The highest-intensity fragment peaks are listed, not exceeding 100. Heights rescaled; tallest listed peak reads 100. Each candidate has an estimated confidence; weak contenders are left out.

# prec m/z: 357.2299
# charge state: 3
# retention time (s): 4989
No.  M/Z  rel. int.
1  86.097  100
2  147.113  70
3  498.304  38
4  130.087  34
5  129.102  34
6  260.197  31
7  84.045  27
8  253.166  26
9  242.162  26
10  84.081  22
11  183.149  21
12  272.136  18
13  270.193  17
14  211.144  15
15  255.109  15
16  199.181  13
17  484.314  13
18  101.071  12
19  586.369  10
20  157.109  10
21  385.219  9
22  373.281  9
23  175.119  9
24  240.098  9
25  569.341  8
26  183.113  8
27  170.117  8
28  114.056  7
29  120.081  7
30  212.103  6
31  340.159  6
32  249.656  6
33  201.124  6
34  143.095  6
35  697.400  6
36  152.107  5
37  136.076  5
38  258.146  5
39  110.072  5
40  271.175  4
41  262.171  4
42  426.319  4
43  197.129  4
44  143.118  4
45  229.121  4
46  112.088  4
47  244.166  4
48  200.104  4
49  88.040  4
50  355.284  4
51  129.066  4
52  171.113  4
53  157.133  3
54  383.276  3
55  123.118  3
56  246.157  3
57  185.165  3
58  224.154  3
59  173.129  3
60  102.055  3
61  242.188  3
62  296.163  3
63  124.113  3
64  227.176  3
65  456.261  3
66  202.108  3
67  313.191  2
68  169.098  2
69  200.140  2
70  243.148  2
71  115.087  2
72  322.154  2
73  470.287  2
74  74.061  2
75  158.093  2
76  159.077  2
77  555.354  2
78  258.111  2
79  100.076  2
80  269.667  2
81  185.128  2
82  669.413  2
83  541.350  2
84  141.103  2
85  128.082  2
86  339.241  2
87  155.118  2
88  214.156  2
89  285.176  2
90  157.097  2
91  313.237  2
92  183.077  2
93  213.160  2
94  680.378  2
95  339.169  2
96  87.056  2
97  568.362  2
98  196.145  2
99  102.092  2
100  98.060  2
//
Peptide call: LRIDAQLIK 99%
Modifications: none
Formula: C48H88N14O13
Precursor error: +2.2 ppm
Bond coverage: 7 of 8
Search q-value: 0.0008
Source protein: Nucleolar protein 16 (CELE_F49E2.5, A0A4V0IKJ7)
Residues the ladder does not order: L1-R2
Peak annotations:
immonium L/I: 86.097
y(1): 147.113
b(4): 498.304
y(1)-NH3: 130.087
y(1)-H2O: 129.102
y(2): 260.197
immonium Q-NH3: 84.045
b(2)-NH3: 253.166
immonium K-NH3: 84.081
b(2): 270.193
internal-LI-CO: 199.181
y(4)-NH3: 484.314
immonium Q: 101.071
internal-RID: 385.219
y(3): 373.281
b(5): 569.341
b(4)²⁺: 249.656
internal-ID-CO: 201.124
b(6): 697.400
internal-ID: 229.121
immonium R-NH3: 112.088
internal-AQ: 200.104
immonium D: 88.040
a(3): 355.284
b(3): 383.276
y(2)-H2O: 242.188
internal-LI: 227.176
internal-RIDA: 456.261
y(8)-NH3²⁺: 470.287
y(1)²⁺: 74.061
y(5)-NH3: 555.354
a(5): 541.350
b(5)²⁺: 285.176
b(6)-NH3: 680.378

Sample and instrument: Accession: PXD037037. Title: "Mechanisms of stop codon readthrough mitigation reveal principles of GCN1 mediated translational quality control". Species listed for the study: Caenorhabditis elegans and Homo sapiens. Cleaved with trypsin. Fragment spectra were generated by HCD and measured on Q Exactive HF.